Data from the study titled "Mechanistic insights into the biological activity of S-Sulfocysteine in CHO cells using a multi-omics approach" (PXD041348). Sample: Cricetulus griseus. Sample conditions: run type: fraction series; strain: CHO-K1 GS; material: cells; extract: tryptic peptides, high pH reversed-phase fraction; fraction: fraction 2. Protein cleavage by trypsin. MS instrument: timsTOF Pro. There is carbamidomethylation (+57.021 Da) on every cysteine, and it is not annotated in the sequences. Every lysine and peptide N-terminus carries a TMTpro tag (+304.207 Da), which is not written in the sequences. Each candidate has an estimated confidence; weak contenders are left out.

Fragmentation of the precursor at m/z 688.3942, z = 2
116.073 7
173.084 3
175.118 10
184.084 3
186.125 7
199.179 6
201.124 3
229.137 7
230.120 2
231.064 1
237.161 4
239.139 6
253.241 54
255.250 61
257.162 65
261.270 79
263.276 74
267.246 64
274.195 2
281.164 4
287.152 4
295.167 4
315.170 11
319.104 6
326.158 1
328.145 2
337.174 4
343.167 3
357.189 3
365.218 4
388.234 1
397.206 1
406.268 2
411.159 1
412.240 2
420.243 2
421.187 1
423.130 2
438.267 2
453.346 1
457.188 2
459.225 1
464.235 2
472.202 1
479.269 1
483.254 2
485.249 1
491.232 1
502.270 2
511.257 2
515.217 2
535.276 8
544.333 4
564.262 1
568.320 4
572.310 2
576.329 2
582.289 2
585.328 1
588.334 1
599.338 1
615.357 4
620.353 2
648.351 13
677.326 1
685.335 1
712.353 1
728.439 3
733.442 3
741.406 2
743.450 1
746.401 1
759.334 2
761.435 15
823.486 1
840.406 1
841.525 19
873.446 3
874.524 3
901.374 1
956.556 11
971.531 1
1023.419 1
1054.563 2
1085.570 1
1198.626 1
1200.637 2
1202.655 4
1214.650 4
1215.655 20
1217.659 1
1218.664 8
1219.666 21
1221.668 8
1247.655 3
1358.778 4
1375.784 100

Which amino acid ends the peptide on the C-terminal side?
R = arginine.

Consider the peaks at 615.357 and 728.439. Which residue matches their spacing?
With a residue mass of 113.084, leucine or isoleucine (L/I) matches the gap of 113.082.

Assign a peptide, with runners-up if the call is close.
DDLILNNVR, almost certain, 99%

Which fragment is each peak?
* 175.12 = y1
* 257.16 = y2-NH3
* 388.23 = y3
* 420.24 = b1
* 485.25 = y4-NH3
* 502.27 = y4
* 535.28 = b2
* 615.36 = y5
* 620.35 = a3
* 648.35 = b3
* 728.44 = y6
* 733.44 = a4
* 761.44 = b4
* 841.53 = y7
* 874.52 = b5
* 956.56 = y8
* 971.53 = b6-NH3
* 1085.57 = b7-NH3
* 1375.78 = precursor